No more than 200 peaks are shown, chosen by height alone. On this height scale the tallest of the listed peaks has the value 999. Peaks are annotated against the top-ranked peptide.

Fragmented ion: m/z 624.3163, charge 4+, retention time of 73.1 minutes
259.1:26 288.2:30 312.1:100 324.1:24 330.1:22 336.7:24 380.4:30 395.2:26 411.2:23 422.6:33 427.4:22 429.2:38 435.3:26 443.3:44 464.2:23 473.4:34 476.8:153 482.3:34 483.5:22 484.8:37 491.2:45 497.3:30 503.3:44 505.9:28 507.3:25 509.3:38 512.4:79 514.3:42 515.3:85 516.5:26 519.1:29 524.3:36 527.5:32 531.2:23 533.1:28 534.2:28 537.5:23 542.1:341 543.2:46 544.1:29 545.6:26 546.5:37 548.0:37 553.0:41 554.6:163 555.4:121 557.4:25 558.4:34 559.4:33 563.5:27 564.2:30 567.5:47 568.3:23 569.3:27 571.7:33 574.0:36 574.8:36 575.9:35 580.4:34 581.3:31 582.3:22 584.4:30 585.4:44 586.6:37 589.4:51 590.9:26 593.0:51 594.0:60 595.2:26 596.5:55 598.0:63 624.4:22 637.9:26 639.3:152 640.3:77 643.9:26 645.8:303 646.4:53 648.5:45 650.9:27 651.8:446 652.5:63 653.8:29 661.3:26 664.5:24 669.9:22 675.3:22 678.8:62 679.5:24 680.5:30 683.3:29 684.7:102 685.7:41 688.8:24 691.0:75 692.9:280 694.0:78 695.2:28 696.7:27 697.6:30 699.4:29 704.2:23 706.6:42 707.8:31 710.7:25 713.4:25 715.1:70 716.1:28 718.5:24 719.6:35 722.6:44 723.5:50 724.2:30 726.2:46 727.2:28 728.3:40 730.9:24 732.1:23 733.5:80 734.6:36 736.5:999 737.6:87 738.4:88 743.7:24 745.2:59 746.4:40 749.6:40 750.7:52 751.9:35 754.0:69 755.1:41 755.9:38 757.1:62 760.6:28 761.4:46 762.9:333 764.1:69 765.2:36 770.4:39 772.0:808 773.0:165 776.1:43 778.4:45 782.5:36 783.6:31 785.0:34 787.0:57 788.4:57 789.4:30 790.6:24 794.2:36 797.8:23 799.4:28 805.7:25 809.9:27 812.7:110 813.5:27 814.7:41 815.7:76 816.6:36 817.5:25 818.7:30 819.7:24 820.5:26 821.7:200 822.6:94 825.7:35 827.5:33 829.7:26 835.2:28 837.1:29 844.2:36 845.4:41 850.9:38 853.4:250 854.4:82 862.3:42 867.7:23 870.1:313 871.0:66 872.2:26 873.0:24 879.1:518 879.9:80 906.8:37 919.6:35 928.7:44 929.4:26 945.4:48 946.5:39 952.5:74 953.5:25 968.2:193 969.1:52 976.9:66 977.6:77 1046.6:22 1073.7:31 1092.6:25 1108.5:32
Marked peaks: 554.6 y9²⁺, 692.9 y11²⁺, 736.5 y12²⁺, 772.0 y13²⁺, 515.3 y13³⁺, 821.7 y14²⁺, 879.1 y15²⁺, 651.8 y17³⁺, 542.1 b5, 639.3 b6, 738.4 b7, 853.4 b8, 476.8 b9²⁺, 762.9 y13-H2O²⁺, 870.1 y15-H2O²⁺, 543.2 b5 iso1, 640.3 b6 iso1
Leading candidate: LAEEVPVDVASYLYTGDFHQLK [almost certain]
Bonds covered: 8 of 21
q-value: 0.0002
Species: Mus musculus

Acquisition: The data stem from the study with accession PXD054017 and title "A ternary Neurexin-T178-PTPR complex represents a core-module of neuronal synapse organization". The study's record names Mus musculus and Rattus norvegicus. Recorded for this sample: material: brain membrane fraction; treatment: affinity purification with anti-GBRG2; method: Orbitrap Elite, CID top10. The protease used was trypsin. Peptides were fragmented with CID. MS2 resolution: low (0.5 m/z tolerance).